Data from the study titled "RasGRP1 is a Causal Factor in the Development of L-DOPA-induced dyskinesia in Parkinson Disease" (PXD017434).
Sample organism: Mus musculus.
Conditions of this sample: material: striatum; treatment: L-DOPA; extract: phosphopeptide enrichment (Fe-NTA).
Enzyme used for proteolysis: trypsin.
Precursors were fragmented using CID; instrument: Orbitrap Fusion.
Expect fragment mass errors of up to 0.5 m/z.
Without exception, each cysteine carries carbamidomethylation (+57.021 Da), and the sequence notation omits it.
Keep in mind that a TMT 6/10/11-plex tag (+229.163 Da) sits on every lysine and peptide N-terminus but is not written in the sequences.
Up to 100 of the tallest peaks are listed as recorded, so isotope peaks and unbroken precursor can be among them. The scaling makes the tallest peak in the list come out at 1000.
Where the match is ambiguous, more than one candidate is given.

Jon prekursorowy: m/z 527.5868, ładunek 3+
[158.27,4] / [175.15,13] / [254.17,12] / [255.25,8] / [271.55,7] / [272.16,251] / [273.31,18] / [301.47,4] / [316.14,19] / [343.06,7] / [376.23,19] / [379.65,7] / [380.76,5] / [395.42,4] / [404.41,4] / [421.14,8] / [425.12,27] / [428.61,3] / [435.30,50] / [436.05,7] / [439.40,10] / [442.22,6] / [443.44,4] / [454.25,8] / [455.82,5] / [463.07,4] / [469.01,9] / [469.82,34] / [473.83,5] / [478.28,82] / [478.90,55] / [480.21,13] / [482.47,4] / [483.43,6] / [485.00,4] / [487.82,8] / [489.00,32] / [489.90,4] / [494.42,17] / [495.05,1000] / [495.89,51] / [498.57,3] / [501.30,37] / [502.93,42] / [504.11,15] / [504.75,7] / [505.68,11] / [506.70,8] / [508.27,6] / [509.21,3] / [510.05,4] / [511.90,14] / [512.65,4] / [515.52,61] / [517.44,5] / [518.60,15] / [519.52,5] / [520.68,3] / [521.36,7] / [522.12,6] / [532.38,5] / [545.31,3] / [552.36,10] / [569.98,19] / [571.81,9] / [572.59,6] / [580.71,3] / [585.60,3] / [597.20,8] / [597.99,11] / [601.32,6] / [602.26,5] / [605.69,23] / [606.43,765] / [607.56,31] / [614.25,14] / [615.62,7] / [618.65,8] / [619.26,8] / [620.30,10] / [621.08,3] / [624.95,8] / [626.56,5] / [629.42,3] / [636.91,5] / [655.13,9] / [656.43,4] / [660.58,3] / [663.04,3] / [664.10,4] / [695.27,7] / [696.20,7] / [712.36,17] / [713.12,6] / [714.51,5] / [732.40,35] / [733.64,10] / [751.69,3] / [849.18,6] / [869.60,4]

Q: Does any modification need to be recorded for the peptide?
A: Yes, phosphorylation on S9.

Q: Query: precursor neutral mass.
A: 1579.739 Da [(m/z − 1.00728) × 3].

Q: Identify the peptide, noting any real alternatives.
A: SSQSLHCLS[Phospho]PR (99%)

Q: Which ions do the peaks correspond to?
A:
272.16 → y2
425.12 → y6 2+
732.40 → b5
435.30 → b6 2+
515.52 → b7 2+
606.43 → b9-H3PO4 2+
495.05 → p-H3PO4 3+

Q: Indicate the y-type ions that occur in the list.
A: y2 and y6.

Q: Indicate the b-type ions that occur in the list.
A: b5, b6 and b7.

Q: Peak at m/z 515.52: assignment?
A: m/z 515.52: b7 2+, the first 7 residues (SSQSLHC), charge 2+.